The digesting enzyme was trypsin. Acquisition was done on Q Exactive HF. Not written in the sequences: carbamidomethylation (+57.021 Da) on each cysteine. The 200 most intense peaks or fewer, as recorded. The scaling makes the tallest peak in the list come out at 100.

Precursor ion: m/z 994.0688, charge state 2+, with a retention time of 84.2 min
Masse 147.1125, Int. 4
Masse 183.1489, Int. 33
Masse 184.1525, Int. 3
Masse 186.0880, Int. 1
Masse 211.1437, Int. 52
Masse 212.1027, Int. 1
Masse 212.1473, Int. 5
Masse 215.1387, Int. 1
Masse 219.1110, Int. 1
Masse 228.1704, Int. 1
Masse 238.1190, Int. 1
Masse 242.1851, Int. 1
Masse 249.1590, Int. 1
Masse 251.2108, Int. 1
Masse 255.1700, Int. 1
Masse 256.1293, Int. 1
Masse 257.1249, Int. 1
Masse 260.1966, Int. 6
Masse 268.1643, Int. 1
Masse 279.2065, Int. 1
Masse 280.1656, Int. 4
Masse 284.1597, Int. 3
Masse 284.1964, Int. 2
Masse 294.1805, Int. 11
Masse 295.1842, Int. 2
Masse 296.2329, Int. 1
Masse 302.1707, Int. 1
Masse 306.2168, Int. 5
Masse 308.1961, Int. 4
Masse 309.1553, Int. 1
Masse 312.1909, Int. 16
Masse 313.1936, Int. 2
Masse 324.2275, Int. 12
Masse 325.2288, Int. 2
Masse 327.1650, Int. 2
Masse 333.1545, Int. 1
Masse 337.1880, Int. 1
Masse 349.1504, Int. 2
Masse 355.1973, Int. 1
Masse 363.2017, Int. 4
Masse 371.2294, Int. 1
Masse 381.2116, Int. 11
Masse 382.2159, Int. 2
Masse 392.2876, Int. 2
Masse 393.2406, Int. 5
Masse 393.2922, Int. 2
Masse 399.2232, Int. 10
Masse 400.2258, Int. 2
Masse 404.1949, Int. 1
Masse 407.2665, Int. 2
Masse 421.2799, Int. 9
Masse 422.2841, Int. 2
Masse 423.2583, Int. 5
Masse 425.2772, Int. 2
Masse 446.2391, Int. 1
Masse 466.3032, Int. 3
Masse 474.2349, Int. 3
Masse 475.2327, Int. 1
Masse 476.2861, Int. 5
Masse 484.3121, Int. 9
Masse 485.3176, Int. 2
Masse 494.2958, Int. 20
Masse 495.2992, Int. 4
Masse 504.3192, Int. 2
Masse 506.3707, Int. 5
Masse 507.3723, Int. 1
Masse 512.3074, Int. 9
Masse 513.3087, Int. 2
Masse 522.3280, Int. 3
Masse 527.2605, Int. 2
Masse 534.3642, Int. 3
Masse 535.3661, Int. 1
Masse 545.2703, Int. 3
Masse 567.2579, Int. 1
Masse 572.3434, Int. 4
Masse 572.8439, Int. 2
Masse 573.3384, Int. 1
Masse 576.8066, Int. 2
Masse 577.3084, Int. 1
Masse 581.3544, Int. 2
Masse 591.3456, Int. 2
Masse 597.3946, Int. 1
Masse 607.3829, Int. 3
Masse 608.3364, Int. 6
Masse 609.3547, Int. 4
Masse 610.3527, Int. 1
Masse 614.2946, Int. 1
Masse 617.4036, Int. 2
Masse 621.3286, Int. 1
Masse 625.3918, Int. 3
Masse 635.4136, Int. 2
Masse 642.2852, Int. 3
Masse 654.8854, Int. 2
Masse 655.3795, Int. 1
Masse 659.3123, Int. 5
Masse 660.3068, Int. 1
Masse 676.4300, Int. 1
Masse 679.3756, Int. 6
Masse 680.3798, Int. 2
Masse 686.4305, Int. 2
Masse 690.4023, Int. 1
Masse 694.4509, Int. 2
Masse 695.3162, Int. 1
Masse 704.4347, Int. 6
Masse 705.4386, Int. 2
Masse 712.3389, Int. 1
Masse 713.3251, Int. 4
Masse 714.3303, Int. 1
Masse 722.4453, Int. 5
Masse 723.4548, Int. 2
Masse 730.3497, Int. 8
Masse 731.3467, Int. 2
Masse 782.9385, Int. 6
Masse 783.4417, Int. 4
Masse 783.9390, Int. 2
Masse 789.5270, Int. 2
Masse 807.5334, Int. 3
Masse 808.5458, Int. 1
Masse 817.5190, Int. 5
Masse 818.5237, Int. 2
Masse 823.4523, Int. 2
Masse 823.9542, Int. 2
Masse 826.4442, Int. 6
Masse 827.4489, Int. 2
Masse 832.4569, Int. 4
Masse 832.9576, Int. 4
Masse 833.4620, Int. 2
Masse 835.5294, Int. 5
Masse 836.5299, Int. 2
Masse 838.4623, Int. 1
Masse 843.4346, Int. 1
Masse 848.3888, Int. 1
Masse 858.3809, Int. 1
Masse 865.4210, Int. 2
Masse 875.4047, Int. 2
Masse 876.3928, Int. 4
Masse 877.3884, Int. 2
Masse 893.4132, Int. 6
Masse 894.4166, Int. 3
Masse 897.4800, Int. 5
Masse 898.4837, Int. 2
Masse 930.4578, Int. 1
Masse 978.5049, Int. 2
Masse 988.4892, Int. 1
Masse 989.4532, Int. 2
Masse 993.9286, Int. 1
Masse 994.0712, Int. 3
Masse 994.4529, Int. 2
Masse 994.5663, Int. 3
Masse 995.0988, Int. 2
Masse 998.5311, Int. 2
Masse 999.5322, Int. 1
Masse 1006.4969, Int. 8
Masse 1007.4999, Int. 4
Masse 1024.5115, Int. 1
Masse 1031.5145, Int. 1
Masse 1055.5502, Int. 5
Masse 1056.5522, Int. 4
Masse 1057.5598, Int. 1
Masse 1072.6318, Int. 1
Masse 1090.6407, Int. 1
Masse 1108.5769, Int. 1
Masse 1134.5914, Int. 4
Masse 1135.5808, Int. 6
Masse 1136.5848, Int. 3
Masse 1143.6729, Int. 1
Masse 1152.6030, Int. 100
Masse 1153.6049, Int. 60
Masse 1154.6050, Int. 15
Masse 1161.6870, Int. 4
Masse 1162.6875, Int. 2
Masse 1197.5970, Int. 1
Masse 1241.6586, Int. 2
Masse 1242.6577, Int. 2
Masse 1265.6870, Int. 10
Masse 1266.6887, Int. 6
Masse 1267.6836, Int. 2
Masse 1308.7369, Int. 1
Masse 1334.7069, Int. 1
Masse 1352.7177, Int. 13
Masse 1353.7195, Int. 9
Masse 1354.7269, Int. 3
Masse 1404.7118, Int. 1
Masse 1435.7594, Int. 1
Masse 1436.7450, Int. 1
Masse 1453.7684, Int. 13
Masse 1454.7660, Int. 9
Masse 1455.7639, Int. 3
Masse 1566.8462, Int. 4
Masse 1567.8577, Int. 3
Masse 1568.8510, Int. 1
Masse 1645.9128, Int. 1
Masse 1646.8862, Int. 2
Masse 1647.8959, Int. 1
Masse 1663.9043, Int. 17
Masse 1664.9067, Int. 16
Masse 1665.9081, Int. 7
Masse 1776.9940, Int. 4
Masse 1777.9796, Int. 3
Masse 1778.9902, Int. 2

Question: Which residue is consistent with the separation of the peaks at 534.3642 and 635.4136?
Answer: Gap of 101.0494 observed, consistent with residue mass 101.0477 for threonine (T).

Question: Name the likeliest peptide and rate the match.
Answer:
1) LPLPLTSLPGTAFANAYIK	0.99

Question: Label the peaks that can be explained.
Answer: 147.1125 (y1), 183.1489 (a2), 184.1525 (a2 isotope), 186.0880 (AN internal), 211.1437 (b2), 212.1473 (b2 isotope), 215.1387 (LT internal), 219.1110 (AF internal), 238.1190 (PGT-H2O internal), 242.1851 (y2-H2O), 256.1293 (PGT internal), 257.1249 (ANA internal), 260.1966 (y2), 268.1643 (LPG internal), 284.1597 (LTS-H2O internal), 294.1805 (PLT-H2O internal), 295.1842 (PLT-H2O internal isotope), 296.2329 (a3), 302.1707 (LTS internal), 306.2168 (b3-H2O), 308.1961 (PLP internal), 312.1909 (PLT internal), 313.1936 (PLT internal isotope), 324.2275 (b3), 325.2288 (b3 isotope), 327.1650 (PGTA internal), 333.1545 (FAN internal), 349.1504 (NAY internal), 355.1973 (SLPG internal), 399.2232 (PLTS internal), 400.2258 (PLTS internal isotope), 404.1949 (AFAN internal), 421.2799 (b4), 422.2841 (b4 isotope), 423.2583 (y3), 425.2772 (LPLT internal), 474.2349 (PGTAF internal), 476.2861 (y4-H2O), 494.2958 (y4), 495.2992 (y4 isotope), 506.3707 (a5), 507.3723 (a5 isotope), 512.3074 (PLTSL internal), 513.3087 (PLTSL internal isotope), 522.3280 (PLPLT internal), 534.3642 (b5), 535.3661 (b5 isotope), 545.2703 (PGTAFA internal), 576.8066 (y11++), 577.3084 (y11++ isotope), 608.3364 (y5), 617.4036 (b6-H2O), 635.4136 (b6), 679.3756 (y6), 680.3798 (y6 isotope), 694.4509 (a7), 704.4347 (b7-H2O), 705.4386 (b7-H2O isotope), 722.4453 (b7), 723.4548 (b7 isotope), 807.5334 (a8), 817.5190 (b8-H2O), 818.5237 (b8-H2O isotope), 823.4523 (y16-H2O++), 823.9542 (y16-H2O++ isotope), 826.4442 (y7), 827.4489 (y7 isotope), 832.4569 (y16++), 832.9576 (y16++ isotope), 833.4620 (y16++ 2nd isotope), 835.5294 (b8), 836.5299 (b8 isotope), 897.4800 (y8), 898.4837 (y8 isotope), 994.0712 (prec++), 994.5663 (prec++ isotope), 998.5311 (y9), 999.5322 (y9 isotope), 1055.5502 (y10), 1056.5522 (y10 isotope), 1057.5598 (y10 2nd isotope), 1072.6318 (b11-H2O), 1090.6407 (b11), 1134.5914 (y11-H2O), 1135.5808 (y11-NH3), 1136.5848 (y11-NH3 isotope), 1143.6729 (b12-H2O), 1152.6030 (y11), 1153.6049 (y11 isotope), 1154.6050 (y11 2nd isotope), 1161.6870 (b12), 1162.6875 (b12 isotope), 1265.6870 (y12), 1266.6887 (y12 isotope), 1267.6836 (y12 2nd isotope), 1334.7069 (y13-H2O), 1352.7177 (y13), 1353.7195 (y13 isotope), 1354.7269 (y13 2nd isotope), 1435.7594 (y14-H2O), 1436.7450 (y14-NH3), 1453.7684 (y14), 1454.7660 (y14 isotope), 1455.7639 (y14 2nd isotope), 1566.8462 (y15), 1567.8577 (y15 isotope), 1568.8510 (y15 2nd isotope), 1646.8862 (y16-NH3), 1647.8959 (y16-NH3 isotope), 1663.9043 (y16), 1664.9067 (y16 isotope), 1665.9081 (y16 2nd isotope), 1776.9940 (y17)

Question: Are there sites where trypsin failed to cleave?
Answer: No missed cleavages.